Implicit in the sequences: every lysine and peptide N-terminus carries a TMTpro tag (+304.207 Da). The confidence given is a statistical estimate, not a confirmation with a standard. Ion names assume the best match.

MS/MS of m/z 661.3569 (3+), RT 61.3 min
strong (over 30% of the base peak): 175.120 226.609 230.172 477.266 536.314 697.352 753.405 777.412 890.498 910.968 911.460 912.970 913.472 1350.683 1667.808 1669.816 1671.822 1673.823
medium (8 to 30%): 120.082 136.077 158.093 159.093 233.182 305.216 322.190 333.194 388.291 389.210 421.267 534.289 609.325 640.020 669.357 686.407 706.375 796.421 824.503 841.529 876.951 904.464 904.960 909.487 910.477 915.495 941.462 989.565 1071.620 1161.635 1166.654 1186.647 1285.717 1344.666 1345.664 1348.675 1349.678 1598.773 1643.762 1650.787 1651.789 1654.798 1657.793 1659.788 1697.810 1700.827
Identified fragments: 536.314 is y(6) 2+, 697.352 is b(4), 175.120 is y(1), 753.405 is y(10) 2+, 477.266 is b(2), 1186.647 is y(7), 136.077 is imm(Y), 1071.620 is y(6), 1285.717 is y(8), 534.289 is b(3), 305.216 is tag ion, 421.267 is y(4) 2+, 669.357 is a(4), 796.421 is b(5), 841.529 is y(4), 824.503 is y(4)-NH3, 120.082 is imm(F), 322.190 is y(2), 158.093 is y(1)-NH3
Best hit: GDGYVDTESKFR
Match confidence: firm, 99%
Explained intensity: 30%
Bond coverage: 8 of 11
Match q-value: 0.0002
Neutral mass: 1981.049 Da
Residues whose order the peaks leave open: G1-D2, T7-E8, S9-K10

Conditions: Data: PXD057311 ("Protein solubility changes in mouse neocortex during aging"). The sample comes from Mus musculus. Sample conditions: run type: fraction series; material: neocortex; fraction: basic pH fraction 64. Proteins were cut into peptides with trypsin. Acquisition: HCD on Orbitrap Exploris 480.